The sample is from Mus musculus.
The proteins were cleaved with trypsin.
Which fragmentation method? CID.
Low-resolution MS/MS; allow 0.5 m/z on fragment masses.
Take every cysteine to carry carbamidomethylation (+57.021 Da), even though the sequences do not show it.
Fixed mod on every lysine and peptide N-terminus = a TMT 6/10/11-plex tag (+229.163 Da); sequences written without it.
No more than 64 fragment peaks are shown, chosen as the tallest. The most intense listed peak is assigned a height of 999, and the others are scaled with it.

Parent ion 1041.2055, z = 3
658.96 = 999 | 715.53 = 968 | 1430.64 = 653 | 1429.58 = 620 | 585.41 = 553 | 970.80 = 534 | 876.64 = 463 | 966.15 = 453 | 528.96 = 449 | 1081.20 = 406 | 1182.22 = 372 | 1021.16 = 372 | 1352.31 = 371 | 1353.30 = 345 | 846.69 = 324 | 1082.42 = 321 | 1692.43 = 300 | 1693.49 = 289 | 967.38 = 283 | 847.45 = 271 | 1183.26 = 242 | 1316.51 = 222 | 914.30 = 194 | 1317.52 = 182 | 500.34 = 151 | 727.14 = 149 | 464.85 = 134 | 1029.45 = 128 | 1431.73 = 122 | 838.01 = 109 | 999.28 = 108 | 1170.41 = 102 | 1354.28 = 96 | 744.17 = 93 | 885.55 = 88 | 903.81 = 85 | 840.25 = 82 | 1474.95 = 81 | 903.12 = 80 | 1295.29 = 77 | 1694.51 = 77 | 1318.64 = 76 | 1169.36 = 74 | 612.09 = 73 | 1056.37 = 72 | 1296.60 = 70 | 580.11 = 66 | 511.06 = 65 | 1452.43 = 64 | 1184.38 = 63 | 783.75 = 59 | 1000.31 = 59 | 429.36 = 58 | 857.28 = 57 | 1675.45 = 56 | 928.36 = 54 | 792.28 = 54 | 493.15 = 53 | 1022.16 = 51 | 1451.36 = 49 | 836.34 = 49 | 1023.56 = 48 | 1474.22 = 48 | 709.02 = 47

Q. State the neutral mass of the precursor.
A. By the relation M = (m/z − 1.00728) × 3, M is 3120.595 Da.

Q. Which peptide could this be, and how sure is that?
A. {"CLQILAAGLFLPGSVGITDPCESGNFR": 0.99}

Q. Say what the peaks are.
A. 493.15 = y_4; 500.34 = b_7++; 580.11 = y_5; 709.02 = y_6; 727.14 = b_4-NH3; 744.17 = b_4; 792.28 = b_13++; 840.25 = b_5-NH3; 846.69 = y_16++; 857.28 = b_5; 885.55 = b_15++; 903.81 = y_17++; 914.30 = b_16++; 928.36 = b_6; 966.15 = y_8; 970.80 = b_17++; 999.28 = b_7; 1000.31 = b_7 13C; 1021.16 = b_18++; 1056.37 = b_8; 1081.20 = y_9; 1169.36 = b_9; 1182.22 = y_10; 1183.26 = y_10 13C; 1295.29 = y_11; 1316.51 = b_10; 1317.52 = b_10 13C; 1352.31 = y_12; 1353.30 = y_12 13C; 1429.58 = b_11; 1430.64 = b_11 13C; 1451.36 = y_13; 1474.22 = b_26++; 1675.45 = y_16-NH3; 1692.43 = y_16; 1693.49 = y_16 13C